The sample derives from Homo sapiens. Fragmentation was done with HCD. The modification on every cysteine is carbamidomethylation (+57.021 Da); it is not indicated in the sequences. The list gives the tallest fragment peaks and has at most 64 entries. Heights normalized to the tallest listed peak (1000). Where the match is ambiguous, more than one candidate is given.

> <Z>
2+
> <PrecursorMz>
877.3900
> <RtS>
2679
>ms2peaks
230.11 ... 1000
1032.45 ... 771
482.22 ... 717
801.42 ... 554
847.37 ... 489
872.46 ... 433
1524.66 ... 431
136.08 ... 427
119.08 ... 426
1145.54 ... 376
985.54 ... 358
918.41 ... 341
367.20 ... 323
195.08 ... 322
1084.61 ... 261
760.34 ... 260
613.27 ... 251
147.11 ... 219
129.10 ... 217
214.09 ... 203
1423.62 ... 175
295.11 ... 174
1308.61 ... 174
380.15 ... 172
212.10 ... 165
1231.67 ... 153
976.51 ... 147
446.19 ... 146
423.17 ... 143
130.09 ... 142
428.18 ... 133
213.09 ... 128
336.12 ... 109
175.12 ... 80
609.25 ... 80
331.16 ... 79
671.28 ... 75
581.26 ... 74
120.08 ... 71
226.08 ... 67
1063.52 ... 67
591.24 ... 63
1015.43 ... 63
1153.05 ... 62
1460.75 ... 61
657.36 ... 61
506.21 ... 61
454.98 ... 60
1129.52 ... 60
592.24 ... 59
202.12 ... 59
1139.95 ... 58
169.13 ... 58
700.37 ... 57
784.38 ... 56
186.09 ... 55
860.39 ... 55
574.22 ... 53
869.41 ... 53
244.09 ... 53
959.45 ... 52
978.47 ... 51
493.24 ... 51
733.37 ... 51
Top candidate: TQTDYINASFMDGYK, 0.99
Molecular formula: C77H112N18O27S; Monoisotopic mass: 1752.7665 Da; Error: -0.6 ppm; Backbone bonds with an ion: 12 of 14; Precursor neutral mass: 1752.765 Da; Order not fixed by the main ion series: T1-Q2, G13-Y14
Peak labels:
120.08 Imm-F
129.10 y1-18
130.09 y1-17
136.08 Imm-Y
147.11 y1
186.09 int. NA
202.12 a2
212.10 b2-18
213.09 b2-17
230.11 b2
331.16 b3
336.12 int. DGY
367.20 y3
380.15 int. TDY
428.18 b4-18
446.19 b4
482.22 y4
581.26 a5
591.24 b5-18
609.25 b5
613.27 y5
760.34 y6
847.37 y7
918.41 y8
1015.43 y9-17
1032.45 y9
1145.54 y10
1423.62 y12
1524.66 y13